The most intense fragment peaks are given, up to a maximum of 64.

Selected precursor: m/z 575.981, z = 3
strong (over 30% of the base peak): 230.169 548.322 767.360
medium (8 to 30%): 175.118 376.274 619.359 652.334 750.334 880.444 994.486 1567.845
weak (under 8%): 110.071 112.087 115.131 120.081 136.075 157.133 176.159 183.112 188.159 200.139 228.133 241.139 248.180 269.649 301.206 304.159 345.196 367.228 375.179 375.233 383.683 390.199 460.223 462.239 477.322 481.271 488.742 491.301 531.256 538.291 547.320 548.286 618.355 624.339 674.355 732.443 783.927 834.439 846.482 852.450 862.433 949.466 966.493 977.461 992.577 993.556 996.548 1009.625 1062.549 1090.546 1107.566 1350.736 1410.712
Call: (tmt)-HNGNDLNLAGDK(tmt) [0.99]
PTMs: a TMT 6/10/11-plex tag on the N-terminus and a TMT 6/10/11-plex tag on K12 | Elemental formula: C67[13C]8H122N20[15N]2O24 | Calculated mass: 1724.9211 Da | Measured neutral mass: 1724.921 Da
Peak annotations: 767.360 = b5 | 548.322 = y3 | 230.169 = cleaved tag | 994.486 = b7 | 619.359 = y4 | 376.274 = y1 | 750.334 = b5-17 | 880.444 = b6 | 652.334 = b4 | 852.450 = a6 | 977.461 = b7-17 | 367.228 = b1 | 491.301 = y2 | 732.443 = y5 | 110.071 = imm. H | 200.139 = internal-LN-28 | 269.649 = b3^2+ | 1107.566 = b8 | 228.133 = internal-LN | 846.482 = y6 | 375.179 = b5-18^2+ | 966.493 = a7 | 481.271 = b2 | 488.742 = b7-18^2+ | 241.139 = b2^2+ | 624.339 = a4 | 538.291 = b3 | 1090.546 = b8-17 | 862.433 = b6-18

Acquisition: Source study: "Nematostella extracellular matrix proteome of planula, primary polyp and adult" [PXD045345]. This one is from Nematostella vectensis. Recorded for this sample: material: decellularized mesoglea (extracellular matrix). Protease for the digest: trypsin. The instrument was Q Exactive.